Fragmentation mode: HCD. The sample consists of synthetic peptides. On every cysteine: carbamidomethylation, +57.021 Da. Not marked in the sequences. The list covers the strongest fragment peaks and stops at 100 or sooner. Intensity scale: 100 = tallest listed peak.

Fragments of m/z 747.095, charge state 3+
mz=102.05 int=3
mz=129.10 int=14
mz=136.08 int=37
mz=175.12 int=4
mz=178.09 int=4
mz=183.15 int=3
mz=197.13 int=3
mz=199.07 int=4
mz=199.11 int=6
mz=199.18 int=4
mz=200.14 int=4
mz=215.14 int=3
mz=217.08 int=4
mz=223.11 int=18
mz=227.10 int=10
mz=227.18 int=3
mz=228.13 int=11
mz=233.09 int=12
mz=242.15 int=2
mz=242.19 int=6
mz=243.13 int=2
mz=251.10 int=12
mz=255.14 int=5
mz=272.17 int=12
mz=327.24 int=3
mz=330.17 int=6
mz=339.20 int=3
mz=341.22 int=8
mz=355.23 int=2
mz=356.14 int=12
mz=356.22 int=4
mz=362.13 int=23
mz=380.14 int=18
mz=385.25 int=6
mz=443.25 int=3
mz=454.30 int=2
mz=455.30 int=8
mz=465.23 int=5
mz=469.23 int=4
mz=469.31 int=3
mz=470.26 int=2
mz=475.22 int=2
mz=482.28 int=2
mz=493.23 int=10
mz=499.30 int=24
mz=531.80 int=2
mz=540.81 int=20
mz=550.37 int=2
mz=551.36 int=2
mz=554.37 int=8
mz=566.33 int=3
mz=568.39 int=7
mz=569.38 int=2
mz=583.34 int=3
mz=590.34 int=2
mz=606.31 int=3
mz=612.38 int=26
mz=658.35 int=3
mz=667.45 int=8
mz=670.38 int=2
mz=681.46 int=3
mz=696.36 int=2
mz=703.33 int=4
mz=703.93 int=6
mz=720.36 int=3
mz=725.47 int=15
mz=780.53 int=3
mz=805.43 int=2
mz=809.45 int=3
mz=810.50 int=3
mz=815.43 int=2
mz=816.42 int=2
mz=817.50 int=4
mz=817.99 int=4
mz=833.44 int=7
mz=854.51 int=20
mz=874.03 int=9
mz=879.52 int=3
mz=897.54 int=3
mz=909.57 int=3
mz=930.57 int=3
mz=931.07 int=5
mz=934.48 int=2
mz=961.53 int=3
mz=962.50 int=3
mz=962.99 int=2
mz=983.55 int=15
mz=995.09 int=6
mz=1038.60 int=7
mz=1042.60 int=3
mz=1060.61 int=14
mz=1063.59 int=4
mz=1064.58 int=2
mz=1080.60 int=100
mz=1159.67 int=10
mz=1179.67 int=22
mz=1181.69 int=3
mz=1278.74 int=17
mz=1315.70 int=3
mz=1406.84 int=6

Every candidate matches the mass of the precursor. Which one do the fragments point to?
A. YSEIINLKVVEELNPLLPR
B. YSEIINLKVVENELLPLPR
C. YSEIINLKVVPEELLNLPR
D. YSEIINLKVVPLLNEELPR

YSEIINLKVVPEELLNLPR, candidate C. Matching the b and y ions to the spectrum gives 24 for A, 24 for B, 28 for C and 25 for D.

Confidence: 99%
Annotation: [(1080.60, "y9"), (136.08, "immonium Y"), (612.38, "y5"), (499.30, "y4"), (362.13, "b3-H2O"), (1179.67, "y10"), (540.81, "y9++"), (854.51, "y7"), (380.14, "b3"), (223.11, "a2"), (1278.74, "y11"), (725.47, "y6"), (983.55, "y8"), (1060.61, "b9"), (272.17, "y2"), (251.10, "b2"), (356.14, "int PEE"), (233.09, "b2-H2O"), (228.13, "int IN"), (1159.67, "b10"), (227.10, "int PE"), (493.23, "b4"), (874.03, "y15++"), (341.22, "int IIN"), (455.30, "int NLKV"), (1038.60, "y18++"), (833.44, "b7"), (385.25, "y3"), (199.11, "int PE-CO"), (1406.84, "y12"), (330.17, "int SEI"), (995.09, "y17++"), (242.19, "int LK"), (703.93, "y12++"), (465.23, "a4"), (931.07, "y16++ isotope"), (255.14, "y2-NH3"), (199.18, "int II-CO"), (200.14, "int IN-CO"), (469.23, "int PEEL"), (175.12, "y1"), (199.07, "int SE-H2O"), (703.33, "b6-NH3"), (217.08, "int SE"), (215.14, "int EI-CO"), (720.36, "b6"), (1042.60, "b9-H2O"), (930.57, "y16++"), (327.24, "int KVV"), (197.13, "int VP"), (443.25, "int SEII"), (606.31, "b5"), (961.53, "b8"), (469.31, "int INLK"), (102.05, "immonium E"), (227.18, "int II"), (815.43, "b7-H2O"), (531.80, "y9-H2O++"), (454.30, "int IINL"), (243.13, "int EI"), (590.34, "y10++"), (475.22, "b4-H2O"), (696.36, "int PEELLN"), (482.28, "y4-NH3")]